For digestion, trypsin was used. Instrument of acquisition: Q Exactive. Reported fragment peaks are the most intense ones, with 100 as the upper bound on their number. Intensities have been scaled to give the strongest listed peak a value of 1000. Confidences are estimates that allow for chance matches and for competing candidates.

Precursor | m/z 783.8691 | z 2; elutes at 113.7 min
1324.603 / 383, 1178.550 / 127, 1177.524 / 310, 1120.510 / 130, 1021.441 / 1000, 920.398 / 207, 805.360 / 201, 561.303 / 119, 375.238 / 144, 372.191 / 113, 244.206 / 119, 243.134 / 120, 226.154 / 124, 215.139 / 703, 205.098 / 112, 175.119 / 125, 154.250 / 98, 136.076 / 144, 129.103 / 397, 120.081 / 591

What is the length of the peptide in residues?
The peptide is 14 residues long.

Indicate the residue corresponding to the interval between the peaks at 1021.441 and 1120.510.
Observed 99.069, residue mass 99.068, matched to valine (V).

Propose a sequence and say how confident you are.
EIFGVTDEDADSIR
Certainty: almost certain, 99%

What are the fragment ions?
y1: 175.119
y3: 375.238
y5: 561.303
y7: 805.360
y8: 920.398
y9: 1021.441
y10: 1120.510
y11: 1177.524
y12: 1324.603
b2: 243.134
b3-H2O: 372.191
a2: 215.139
int(FG): 205.098
immonium F: 120.081

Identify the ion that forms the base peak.
The ion observed at m/z 1021.441 is y9. It represents the last 9 residues (TDEDADSIR), charge 1+.

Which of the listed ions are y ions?
y1, y3, y5, y7, y8, y9, y10, y11 and y12.